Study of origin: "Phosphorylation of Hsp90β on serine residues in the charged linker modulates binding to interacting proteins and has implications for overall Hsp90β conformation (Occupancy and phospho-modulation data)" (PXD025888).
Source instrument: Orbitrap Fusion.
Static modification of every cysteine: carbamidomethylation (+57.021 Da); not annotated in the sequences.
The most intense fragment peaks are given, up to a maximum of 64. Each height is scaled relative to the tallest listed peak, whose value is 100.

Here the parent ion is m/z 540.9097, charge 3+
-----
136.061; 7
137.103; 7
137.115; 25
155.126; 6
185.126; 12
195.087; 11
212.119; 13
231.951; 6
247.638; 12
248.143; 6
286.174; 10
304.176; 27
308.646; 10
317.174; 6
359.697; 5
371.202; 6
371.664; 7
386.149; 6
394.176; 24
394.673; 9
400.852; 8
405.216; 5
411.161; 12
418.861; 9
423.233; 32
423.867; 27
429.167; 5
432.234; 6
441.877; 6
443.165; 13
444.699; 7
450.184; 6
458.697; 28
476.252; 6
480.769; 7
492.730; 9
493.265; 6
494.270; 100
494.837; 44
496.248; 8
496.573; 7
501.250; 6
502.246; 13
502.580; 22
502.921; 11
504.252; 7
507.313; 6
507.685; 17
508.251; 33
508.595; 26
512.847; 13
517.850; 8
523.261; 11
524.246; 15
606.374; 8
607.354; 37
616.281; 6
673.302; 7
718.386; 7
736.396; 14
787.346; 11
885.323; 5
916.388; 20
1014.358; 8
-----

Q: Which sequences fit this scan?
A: R[Label:13C(6)15N(4)]HQS[Phospho]DGNEIAHTR[Label:13C(6)15N(4)] (0.99)

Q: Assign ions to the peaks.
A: {"y1": 185.126, "y3++": 212.119, "y4++": 247.638, "y4++ isotope": 248.143, "y2": 286.174, "b2": 304.176, "b5-H3PO4++": 308.646, "y6-H2O++": 359.697, "b7-H3PO4++": 394.176, "b7-H3PO4++ isotope": 394.673, "y3-H2O": 405.216, "y3": 423.233, "b3": 432.234, "b7++": 443.165, "b8-H3PO4++": 458.697, "y4-H2O": 476.252, "y4": 494.270, "b4-H3PO4": 501.250, "b8++": 507.685, "prec-H3PO4+++": 508.251, "y5": 607.354, "b5-H3PO4": 616.281, "b6-H3PO4": 673.302, "y6-H2O": 718.386, "y6": 736.396, "b7-H3PO4": 787.346, "b7": 885.323, "b8-H3PO4": 916.388, "b8": 1014.358}

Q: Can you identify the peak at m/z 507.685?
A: m/z 507.685 is due to b8++, that is, the first 8 residues (RHQSDGNE), charge 2+.